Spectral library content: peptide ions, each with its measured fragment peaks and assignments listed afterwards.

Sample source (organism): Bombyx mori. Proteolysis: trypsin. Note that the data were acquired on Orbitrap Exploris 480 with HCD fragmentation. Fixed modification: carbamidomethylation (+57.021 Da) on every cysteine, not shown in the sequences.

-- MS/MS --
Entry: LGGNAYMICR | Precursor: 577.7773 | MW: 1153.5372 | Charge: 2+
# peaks
120.081, 255
128.107, 116
129.103, 501
130.087, 123
136.076, 421 <imm. Y>
147.113, 386
169.097, 57
171.114, 91 <b2>
175.119, 289 <y1>
186.124, 87
200.140, 89 <a3>
204.135, 479
208.109, 55
213.142, 56
226.156, 150
233.165, 359
241.138, 150
242.186, 57
244.166, 1000
261.160, 611
265.120, 109
269.132, 77
315.204, 226
316.207, 343
317.217, 745
323.136, 178
327.205, 55
430.304, 117
448.236, 72 <y3>
568.797, 81
571.275, 54
653.378, 55
702.368, 185
742.339, 221 <y5>
746.403, 59
813.377, 127 <y6>
838.398, 61
861.429, 152
984.443, 71 <y8>
1041.464, 189 <y9>
Certainty: 0.99

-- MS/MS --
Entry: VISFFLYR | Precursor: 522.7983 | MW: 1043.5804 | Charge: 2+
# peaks
110.072, 86
112.112, 33
120.081, 435 <imm. F>
128.107, 65
129.102, 120
130.065, 59
130.086, 58
132.081, 35
136.076, 142 <imm. Y>
143.118, 121
147.113, 111
155.118, 37
158.093, 44 <y1-NH3>
159.092, 48
171.113, 35
173.129, 58 <int(IS-CO)>
175.119, 234 <y1>
185.165, 708 <a2>
201.124, 53 <int(IS)>
207.113, 84 <int(SF-CO)>
213.160, 158 <b2>
225.197, 33
234.123, 71
235.107, 69 <int(SF)>
274.189, 45
321.157, 72 <y2-NH3>
322.190, 45
338.182, 44 <y2>
347.124, 33
359.196, 45
382.177, 114 <int(SFF)>
451.273, 45
495.263, 38 <int(ISFF)>
598.336, 150 <y4>
711.384, 53
745.405, 128 <y5>
772.438, 38
782.421, 57
832.437, 1000 <y6>
945.522, 102 <y7>
Certainty: 0.99

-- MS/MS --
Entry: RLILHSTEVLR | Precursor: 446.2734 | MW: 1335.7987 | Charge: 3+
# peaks
144.066, 125
145.097, 366
147.113, 601
153.066, 439
157.134, 144
158.093, 193 <y1-NH3>
166.062, 125
171.077, 136
173.092, 274
173.129, 137
175.119, 768 <y1>
185.165, 126
201.124, 256
205.062, 133
210.026, 175
218.150, 291
223.144, 164
232.141, 318
235.121, 173
317.217, 317 <b5(2+)>
345.225, 209
366.181, 137
383.278, 245 <b3>
387.272, 145 <y3>
409.219, 137
440.271, 279 <p-H2O(3+)>
460.254, 122
468.367, 468 <a4>
496.362, 1000 <b4>
516.316, 200 <y4>
538.263, 130
539.266, 156
559.347, 272
569.305, 191
617.366, 367 <y5>
645.377, 125
690.381, 200
704.396, 680 <y6>
709.360, 133
1001.500, 134
Certainty: 0.99

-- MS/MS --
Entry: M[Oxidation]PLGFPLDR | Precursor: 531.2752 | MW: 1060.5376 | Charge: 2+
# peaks
120.081, 379 <imm. F>
129.102, 135
136.076, 101
141.103, 157
147.113, 64
153.103, 76
159.093, 54
169.098, 179
173.129, 68
175.119, 509 <y1>
181.098, 285 <b2-CH4SO>
183.149, 147 <int(PL-CO)>
193.098, 317
200.074, 59
211.145, 74 <int(PL)>
212.104, 54
217.101, 86 <a2>
221.129, 131
228.069, 59
245.096, 194 <b2>
250.645, 117 <y4(2+)>
276.172, 89
278.151, 143
294.182, 176 <b3-CH4SO>
340.166, 134 <b3-H2O>
358.180, 105 <b3>
435.205, 54
457.765, 62 <y8(2+)>
462.753, 87
483.260, 109 <y4-NH3>
499.278, 625 <p-CH4SO(2+)>
500.284, 634 <y4>
645.331, 99
647.352, 149 <y5>
677.830, 61
696.347, 323
704.374, 1000 <y6>
817.460, 404 <y7>
827.447, 58
914.511, 301 <y8>
Certainty: 0.99